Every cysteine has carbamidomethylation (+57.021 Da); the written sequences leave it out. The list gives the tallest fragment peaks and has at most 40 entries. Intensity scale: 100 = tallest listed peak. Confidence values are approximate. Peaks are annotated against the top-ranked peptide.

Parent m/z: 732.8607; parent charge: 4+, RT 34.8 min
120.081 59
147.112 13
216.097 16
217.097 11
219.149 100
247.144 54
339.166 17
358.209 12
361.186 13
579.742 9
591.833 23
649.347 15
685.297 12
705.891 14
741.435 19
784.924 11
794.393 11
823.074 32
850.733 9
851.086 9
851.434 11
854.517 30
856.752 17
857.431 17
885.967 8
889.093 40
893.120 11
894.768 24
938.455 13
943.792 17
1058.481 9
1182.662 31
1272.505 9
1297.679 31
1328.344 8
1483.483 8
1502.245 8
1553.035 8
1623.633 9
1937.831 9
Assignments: y1 147.112; y3 358.209; y6 741.435; y7 854.517; y11 1182.662; y11++ 591.833; y12 1297.679; y12++ 649.347; y13++ 705.891; y15++ 784.924; y25+++ 823.074; y26+++ 856.752; y27+++ 894.768; y28+++ 943.792; b2 247.144; b3 361.186; a2 219.149; int NT 216.097; immonium F 120.081
Putative peptide: VFNTSGGSHSGQNSGTLN[Deamidated]GGDVINLRPNK
Confidence in the match: highly likely, 90%
PTMs: deamidation on N18
From protein: Ras-related protein Rab-23 (RAB23, Q9ULC3)
Protein positions: 193-221
Organism: Homo sapiens
Measured neutral mass: 2927.414 Da
Stretches of unproven order: S5-S14, G15-T16, G19-V22, N24-R26, P27-N28

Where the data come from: Species: Homo sapiens. Fragmented by HCD.